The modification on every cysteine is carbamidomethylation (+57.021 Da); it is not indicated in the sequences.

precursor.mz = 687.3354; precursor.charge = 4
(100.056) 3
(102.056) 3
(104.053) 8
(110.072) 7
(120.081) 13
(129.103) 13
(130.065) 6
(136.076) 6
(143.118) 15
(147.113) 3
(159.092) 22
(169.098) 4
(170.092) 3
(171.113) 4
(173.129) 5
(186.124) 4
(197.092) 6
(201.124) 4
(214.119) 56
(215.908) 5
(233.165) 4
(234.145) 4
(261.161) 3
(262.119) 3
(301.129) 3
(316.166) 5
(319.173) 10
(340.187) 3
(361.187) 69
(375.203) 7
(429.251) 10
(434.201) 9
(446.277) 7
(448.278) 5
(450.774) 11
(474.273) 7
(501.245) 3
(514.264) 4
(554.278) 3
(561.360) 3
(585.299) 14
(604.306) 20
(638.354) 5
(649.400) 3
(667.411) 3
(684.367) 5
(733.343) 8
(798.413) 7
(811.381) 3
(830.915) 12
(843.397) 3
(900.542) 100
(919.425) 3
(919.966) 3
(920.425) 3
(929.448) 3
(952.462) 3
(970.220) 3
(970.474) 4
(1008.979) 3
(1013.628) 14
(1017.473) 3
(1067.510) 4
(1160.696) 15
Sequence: LSWNLVNSFPHHTFFWEGLDGSR
ID confidence: 90%
Modified residues: none
Chemical formula: C129H176N34O34
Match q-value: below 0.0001
Species: Mus musculus
Precursor neutral mass: 2745.312 Da
Residues whose order the peaks leave open: L1-S2, W3-N4, L5-V6, N7-F9, P10-F15, G18-L19, G21-R23
Ions assigned:
immonium E 102.056
immonium H 110.072
immonium F 120.081
immonium W 159.092
a2 173.129
b2 201.124
y3 319.173
y4 434.201
b4 501.245
y6 604.306
y7 733.343
y14++ 843.397
y8 919.425
y8 isotope 920.425
y17++ 1017.473
Looks chimeric with: VNFLPEIITLSK/2 at m/z 687.41, with y1 147.113, b2 214.119, y2 234.145, b3 361.187, y4 448.278, b4 474.273, y5 561.360, y8 900.542, y9 1013.628, y10 1160.696

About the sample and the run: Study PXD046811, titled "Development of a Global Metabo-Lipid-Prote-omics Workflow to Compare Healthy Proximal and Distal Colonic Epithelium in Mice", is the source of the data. The origin of the sample is Mus musculus. Conditions of this sample: genotype: wild type; health: healthy. Digestion of the proteins employed trypsin. Mass spectrometer: Q Exactive HF-X. Fragmentation method: HCD.